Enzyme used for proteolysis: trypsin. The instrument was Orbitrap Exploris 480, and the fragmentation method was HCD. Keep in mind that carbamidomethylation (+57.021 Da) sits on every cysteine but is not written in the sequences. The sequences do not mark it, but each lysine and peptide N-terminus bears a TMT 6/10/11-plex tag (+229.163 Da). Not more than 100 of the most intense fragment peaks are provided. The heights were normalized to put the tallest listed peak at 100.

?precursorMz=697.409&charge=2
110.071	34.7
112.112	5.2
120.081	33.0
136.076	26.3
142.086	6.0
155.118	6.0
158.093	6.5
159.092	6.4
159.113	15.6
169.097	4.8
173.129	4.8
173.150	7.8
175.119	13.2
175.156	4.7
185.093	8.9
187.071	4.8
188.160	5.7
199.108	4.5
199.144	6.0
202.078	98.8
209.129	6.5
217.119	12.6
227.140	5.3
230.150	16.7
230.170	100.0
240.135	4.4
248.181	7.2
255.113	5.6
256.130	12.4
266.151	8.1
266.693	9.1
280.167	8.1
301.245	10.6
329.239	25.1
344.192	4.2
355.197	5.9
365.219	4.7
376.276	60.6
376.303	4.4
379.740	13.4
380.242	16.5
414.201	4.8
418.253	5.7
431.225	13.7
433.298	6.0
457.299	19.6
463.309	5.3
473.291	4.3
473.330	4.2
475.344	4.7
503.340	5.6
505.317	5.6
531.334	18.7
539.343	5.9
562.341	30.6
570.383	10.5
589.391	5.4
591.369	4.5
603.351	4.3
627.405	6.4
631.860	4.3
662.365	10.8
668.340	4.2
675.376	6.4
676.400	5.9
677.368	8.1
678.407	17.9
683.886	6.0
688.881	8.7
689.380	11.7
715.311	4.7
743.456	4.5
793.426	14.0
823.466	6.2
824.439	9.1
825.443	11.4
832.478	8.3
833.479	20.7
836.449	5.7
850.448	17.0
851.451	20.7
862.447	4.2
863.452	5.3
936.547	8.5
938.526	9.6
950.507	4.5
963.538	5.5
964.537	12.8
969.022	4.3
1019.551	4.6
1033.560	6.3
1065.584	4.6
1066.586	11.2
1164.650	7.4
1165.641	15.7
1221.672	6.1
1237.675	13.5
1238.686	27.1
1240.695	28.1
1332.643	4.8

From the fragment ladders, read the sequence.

Precursor m/z 697.409, charge 2+, neutral mass 1392.803 Da.

y ladder as read from the C-terminus, with water plus a proton (19.018) as the base:
y1 376.276: +357.258 = K(+229.16)
y2 505.317: +129.041 = E
y3 562.341: +57.024 = G
y4 677.368: +115.027 = D
y5 824.439: +147.071 = F
y7 1065.584: +241.145 = a gap that may be L/I + Q (this step gives no order)
From the last y ion to the whole peptide (MH+): 328.23 = V with the terminal +229.16

The b-ion series, read from the N-terminus, with a start of 1.007 (one proton):
b1 329.239: +328.232 = V with the terminal +229.16
b2 457.299: +128.060 = Q
b3 570.383: +113.084 = L/I
b5 832.478: +262.095 = a gap that may be D + F, or M + M (this step gives no order)
From the final b ion to the full peptide (MH+, water subtracted): 543.32 = a gap that may be K(+229.16) + W (this step gives no order)

Peptide match VQLFDGEK; calc. mass 1392.802 Da. The steps do not tell L from I, so the letters chosen there are not shown by the ladders.

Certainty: 99%
Fragment annotation: 120.081 (immonium F); 230.170 (whole tag); 301.245 (a1); 329.239 (b1); 376.276 (y1); 457.299 (b2); 505.317 (y2); 562.341 (y3); 570.383 (b3); 677.368 (y4); 824.439 (y5); 832.478 (b5); 1065.584 (y7)